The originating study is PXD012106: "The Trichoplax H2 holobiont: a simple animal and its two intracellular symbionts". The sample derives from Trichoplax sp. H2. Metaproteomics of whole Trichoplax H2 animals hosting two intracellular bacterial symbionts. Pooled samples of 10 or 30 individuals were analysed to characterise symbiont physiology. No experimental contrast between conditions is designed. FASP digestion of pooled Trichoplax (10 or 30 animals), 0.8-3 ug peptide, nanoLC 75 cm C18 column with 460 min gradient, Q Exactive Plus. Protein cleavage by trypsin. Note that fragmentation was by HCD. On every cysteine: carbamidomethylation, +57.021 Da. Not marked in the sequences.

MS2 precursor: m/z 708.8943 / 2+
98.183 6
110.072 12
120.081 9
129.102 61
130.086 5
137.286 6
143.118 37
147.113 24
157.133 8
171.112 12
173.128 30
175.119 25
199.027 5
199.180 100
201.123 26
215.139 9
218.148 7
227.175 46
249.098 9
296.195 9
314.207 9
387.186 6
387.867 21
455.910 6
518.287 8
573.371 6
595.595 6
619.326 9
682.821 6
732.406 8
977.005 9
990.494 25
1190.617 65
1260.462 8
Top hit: ILSLEEITLEEK (99%)
Formula: C63H109N13O23; Calculated monoisotopic mass: 1415.7759 Da; Precursor mass error: -1.3 ppm; Share of listed intensity explained: 69%; Bonds covered: 7 of 11; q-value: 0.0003; Source protein: Uncharacterized protein (TRIADDRAFT_25019, B3RXU7); Precursor neutral mass: 1415.774 Da; Order not fixed by the main ion series: L9-E11
Assigned peaks: [(129.102, "y1-H2O"), (130.086, "y1-NH3"), (147.113, "y1"), (173.128, "int(LS-CO)"), (199.180, "a2"), (201.123, "int(LS)"), (215.139, "int(IT)"), (227.175, "b2"), (296.195, "b3-H2O"), (314.207, "b3"), (387.186, "y3-H2O"), (518.287, "y4"), (619.326, "y5"), (732.406, "y6"), (990.494, "y8"), (1190.617, "y10")]